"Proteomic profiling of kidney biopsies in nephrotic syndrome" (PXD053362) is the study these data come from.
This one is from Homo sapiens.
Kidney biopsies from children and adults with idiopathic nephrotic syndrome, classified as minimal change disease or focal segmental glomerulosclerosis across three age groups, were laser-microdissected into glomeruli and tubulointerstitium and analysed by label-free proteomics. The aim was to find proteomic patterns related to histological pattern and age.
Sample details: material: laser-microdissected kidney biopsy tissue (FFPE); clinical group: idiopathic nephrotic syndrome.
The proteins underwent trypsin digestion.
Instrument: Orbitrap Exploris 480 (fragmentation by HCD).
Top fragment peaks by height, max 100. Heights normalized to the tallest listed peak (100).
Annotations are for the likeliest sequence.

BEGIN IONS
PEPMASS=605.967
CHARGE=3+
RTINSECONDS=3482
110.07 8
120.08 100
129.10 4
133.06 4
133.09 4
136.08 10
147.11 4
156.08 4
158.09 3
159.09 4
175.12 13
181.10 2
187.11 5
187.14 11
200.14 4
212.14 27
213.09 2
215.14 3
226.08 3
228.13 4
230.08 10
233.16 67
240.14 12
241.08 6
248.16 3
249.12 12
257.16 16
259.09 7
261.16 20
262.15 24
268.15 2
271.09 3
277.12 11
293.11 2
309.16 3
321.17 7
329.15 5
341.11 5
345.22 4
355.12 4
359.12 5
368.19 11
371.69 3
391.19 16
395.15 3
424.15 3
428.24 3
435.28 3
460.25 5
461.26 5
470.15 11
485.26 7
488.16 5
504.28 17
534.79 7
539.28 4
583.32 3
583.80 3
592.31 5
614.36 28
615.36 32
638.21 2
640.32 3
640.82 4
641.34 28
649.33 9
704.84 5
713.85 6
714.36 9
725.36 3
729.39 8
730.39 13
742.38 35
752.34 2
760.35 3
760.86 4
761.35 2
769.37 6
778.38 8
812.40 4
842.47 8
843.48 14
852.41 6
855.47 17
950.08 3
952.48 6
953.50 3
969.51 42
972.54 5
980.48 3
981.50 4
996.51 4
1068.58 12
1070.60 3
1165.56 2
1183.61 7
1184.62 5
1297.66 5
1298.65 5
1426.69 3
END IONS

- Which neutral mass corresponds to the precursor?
  1814.879 Da, calculated as (m/z − 1.00728) × 3.

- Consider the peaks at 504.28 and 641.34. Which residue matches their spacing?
  The observed gap, 137.06, agrees with the residue mass of histidine (H), 137.06.

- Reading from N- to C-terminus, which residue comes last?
  R, arginine.

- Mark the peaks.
  immonium H at 110.07; immonium F at 120.08; y1-NH3 at 158.09; y1 at 175.12; int LT-CO at 187.14; int NL-CO at 200.14; int LT at 215.14; int NL at 228.13; int ND at 230.08; a2 at 233.16; int EE-H2O at 241.08; int FE-CO at 249.12; int EE at 259.09; b2 at 261.16; y2 at 262.15; int FE at 277.12; y5++ at 321.17; int NDV at 329.15; int END-H2O at 341.11; int END at 359.12; y6++ at 371.69; y3 at 391.19; y7++ at 428.24; y8++ at 485.26; int EEND at 488.16; y4 at 504.28; y9++ at 534.79; y10-NH3++ at 583.80; y10++ at 592.31; y11-H2O++ at 640.32; y11-NH3++ at 640.82; y5 at 641.34; y11++ at 649.33; b12-NH3++ at 704.84; y12++ at 713.85; y12++ isotope at 714.36; y6-NH3 at 725.36; y6 at 742.38; b13-NH3++ at 769.37; y13++ at 778.38; b14-H2O++ at 812.40; y7 at 855.47; y8-NH3 at 952.48; y8 at 969.51; y9 at 1068.58; y10 at 1183.61; y11 at 1297.66; y12 at 1426.69

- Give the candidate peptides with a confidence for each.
  LFEENDVNLTHIESR
Certainty: high, 99%

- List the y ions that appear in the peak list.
  y1, y2, y3, y4, y5, y6, y7, y8, y9, y10, y11, y12 and y13.